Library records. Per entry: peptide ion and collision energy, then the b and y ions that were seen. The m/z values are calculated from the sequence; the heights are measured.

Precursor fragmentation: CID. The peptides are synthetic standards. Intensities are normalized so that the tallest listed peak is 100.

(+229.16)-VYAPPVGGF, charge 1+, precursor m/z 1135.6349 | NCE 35
329.239:5 b1
476.250:5 y5
492.302:28 b2
563.339:68 b3
573.303:100 y6
644.340:6 y7
660.392:7 b4
807.404:4 y8
856.513:25 b6
913.534:19 b7
970.556:12 b8

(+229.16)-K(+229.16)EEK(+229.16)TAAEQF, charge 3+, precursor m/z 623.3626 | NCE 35
294.145:6 y2
358.739:13 b2++
423.187:10 y3
565.262:6 y5
587.428:3 b1
601.889:16 b4++
652.413:10 b5++
687.932:19 b6++
723.450:42 b7++
787.971:100 b8++
852.001:42 b9++
1023.567:3 y7
1152.610:3 y8

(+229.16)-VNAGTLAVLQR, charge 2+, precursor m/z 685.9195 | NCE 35
303.178:9 y2
329.239:37 b1
400.753:14 y7++
416.262:14 y3
443.282:35 b2
514.319:39 b3
515.330:17 y4
571.340:29 b4
586.367:27 y5
699.451:9 y6
785.472:30 b6
800.499:26 y7
856.509:67 b7
857.520:71 y8
928.557:34 y9
955.577:51 b8
1042.600:100 y10
1068.661:33 b9
1196.720:26 b10

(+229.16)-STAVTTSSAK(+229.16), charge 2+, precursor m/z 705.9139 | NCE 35
317.202:23 b1
361.716:1 y5++
376.276:50 y1
412.240:4 y6++
418.250:28 b2
447.313:29 y2
489.287:43 b3
497.293:1 y8++
534.345:19 y3
547.816:13 y9++
588.355:69 b4
621.377:63 y4
689.403:49 b5
722.425:42 y5
790.451:14 b6
823.472:100 y6
877.483:21 b7
922.541:51 y7
964.515:3 b8
993.578:17 y8
1035.552:21 b9
1094.625:32 y9

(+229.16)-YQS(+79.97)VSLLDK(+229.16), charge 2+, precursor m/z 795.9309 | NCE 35
359.239:2 y4++
376.276:100 y1
393.234:17 b1
491.303:18 y2
521.292:21 b2
604.387:21 y3
688.290:4 b3
717.471:23 y4
787.359:15 b4
804.503:51 y5
874.391:3 b5
903.571:50 y6
987.475:3 b6
1070.570:7 y7
1100.559:19 b7
1198.628:1 y8
1215.586:46 b8

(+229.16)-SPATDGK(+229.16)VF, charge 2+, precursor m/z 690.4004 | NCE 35
317.202:39 b1
414.255:1 b2
485.292:8 b3
532.303:9 y8++
558.327:44 b7++
586.340:8 b4
607.861:100 b8++
622.413:4 y3
679.434:87 y4
701.367:68 b5
758.388:3 b6
794.461:8 y5
895.509:9 y6
966.546:3 y7
1063.599:67 y8

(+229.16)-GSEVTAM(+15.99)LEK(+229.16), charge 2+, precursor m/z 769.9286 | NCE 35
376.276:67 y1
503.266:67 b3
505.318:33 y2
602.335:67 b4
703.382:100 b5
1163.582:33 b9

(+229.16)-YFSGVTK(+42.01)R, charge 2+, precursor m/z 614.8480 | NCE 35
175.119:4 y1
345.224:6 y2
393.234:43 b1
446.272:6 y3
527.792:4 b7++
540.302:27 b2
545.341:4 y4
602.362:18 y5
627.334:15 b3
684.355:30 b4
689.394:49 y6
783.424:63 b5
836.462:100 y7
884.472:43 b6
1054.577:24 b7

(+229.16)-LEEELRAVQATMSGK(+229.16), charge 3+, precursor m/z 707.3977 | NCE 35
343.254:11 b1
376.276:20 y1
433.297:16 y2
472.297:20 b2
500.287:14 b6++
520.329:38 y3
525.794:4 y8++
535.806:5 b7++
561.313:2 y9++
585.340:9 b8++
601.339:34 b3
639.364:7 y10++
649.369:25 b9++
651.370:39 y4
684.888:14 b10++
695.906:100 y11++
730.382:64 b4
735.412:21 b11++
752.417:29 y5
760.427:16 y12++
800.932:18 b12++
823.455:21 y6
824.948:29 y13++
843.466:11 b5
844.448:18 b13++
872.959:9 b14++
889.469:36 y14++
951.513:12 y7
999.567:2 b6
1050.582:5 y8
1070.604:4 b7
1121.619:7 y9
1169.673:4 b8
1297.731:2 b9
1519.846:2 y12

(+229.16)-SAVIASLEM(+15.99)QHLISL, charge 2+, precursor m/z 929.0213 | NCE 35
388.239:3 b2
487.308:7 b3
582.361:3 y5
600.392:7 b4
629.329:1 y11++
671.429:8 b5
685.871:3 y12++
706.874:55 b11++
758.461:6 b6
763.416:83 b12++
770.924:2 y14++
819.958:100 b13++
857.455:3 y7
863.474:25 b14++
871.545:5 b7
986.498:1 y8
1000.588:11 b8
1099.582:1 y9
1147.623:5 b9
1186.614:3 y10
1257.651:3 y11
1275.682:11 b10
1370.735:2 y12

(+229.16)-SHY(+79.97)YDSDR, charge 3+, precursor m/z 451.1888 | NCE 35
175.119:38 y1
227.634:23 b2++
246.606:2 y4++
290.146:4 y2
317.202:12 b1
328.138:3 y5++
349.149:93 b3++
377.178:47 y3
430.681:54 b4++
454.261:32 b2
488.194:77 b5++
492.205:59 y4
518.182:4 y7++
531.710:12 b6++
589.224:100 b7++
655.268:70 y5
697.291:9 b3
860.354:2 b4
898.298:21 y6

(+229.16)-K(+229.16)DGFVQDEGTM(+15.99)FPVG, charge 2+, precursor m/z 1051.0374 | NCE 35
419.229:4 y4
587.428:4 b1
624.853:34 b7++
689.374:7 b8++
702.455:35 b2
717.885:4 b9++
724.333:1 y7
759.477:13 b3
768.409:16 b10++
841.927:57 b11++
853.376:4 y8
906.545:21 b4
915.461:100 b12++
963.987:13 b13++
968.403:2 y9
1005.613:12 b5
1013.521:55 b14++
1096.462:2 y10
1133.672:8 b6
1248.699:33 b7
1377.741:9 b8
1399.620:5 y13
1434.763:3 b9
1535.811:4 b10
1682.846:5 b11
1829.914:6 b12

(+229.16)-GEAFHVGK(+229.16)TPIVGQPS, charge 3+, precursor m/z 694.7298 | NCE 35
203.103:5 y2
386.203:6 b5++
435.737:3 b6++
464.248:2 b7++
487.271:2 b3
600.335:2 y6
606.861:3 y10++
634.340:6 b4
642.877:13 b8++
656.395:3 y11++
771.399:5 b5
798.436:11 y8
848.003:18 b12++
870.467:3 b6
876.514:15 b13++
927.489:2 b7
940.543:100 b14++
1212.715:2 y10

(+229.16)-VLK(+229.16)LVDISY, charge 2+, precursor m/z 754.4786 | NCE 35
329.239:3 b1
442.323:3 b2
456.836:6 b4++
506.370:10 b5++
563.884:100 b6++
620.426:20 b7++
663.942:16 b8++
799.581:2 b3
912.665:1 b4
1011.733:1 b5
1066.635:2 y7
1126.760:1 b6
1179.719:4 y8